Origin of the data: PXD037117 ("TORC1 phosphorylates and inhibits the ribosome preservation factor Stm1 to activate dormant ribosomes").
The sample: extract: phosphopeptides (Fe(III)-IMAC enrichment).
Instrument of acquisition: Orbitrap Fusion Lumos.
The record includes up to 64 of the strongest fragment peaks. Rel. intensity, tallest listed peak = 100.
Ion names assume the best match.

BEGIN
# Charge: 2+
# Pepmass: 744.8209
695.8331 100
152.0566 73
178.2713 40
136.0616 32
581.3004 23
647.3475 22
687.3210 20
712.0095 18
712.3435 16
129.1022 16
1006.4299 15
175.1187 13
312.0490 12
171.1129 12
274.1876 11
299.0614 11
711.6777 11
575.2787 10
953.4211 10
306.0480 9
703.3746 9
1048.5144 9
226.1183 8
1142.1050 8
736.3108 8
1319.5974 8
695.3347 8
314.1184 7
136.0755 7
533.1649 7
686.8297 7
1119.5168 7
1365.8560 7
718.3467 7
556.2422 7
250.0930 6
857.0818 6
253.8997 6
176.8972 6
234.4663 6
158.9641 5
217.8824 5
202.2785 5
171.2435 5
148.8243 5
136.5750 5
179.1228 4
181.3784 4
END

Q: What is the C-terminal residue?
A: That is arginine (R).

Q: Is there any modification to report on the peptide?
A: Yes (phosphorylation on S4).

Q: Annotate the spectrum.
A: precursor-H3PO4++ 695.8331 | y10-H3PO4++ 581.3004 | y1+ 175.1187 | y2+ 274.1876 | y5+ 575.2787 | y6+ 703.3746 | y9-H3PO4+ 1048.5144 | precursor-NH3++ 736.3108

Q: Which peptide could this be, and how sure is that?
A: {"NDLS[+79.9663]FEKGDEVR": 0.99}

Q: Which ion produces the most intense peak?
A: m/z 695.8331 is precursor-H3PO4++: the whole peptide after loss of phosphoric acid.

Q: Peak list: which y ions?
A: y1, y2, y5 and y6.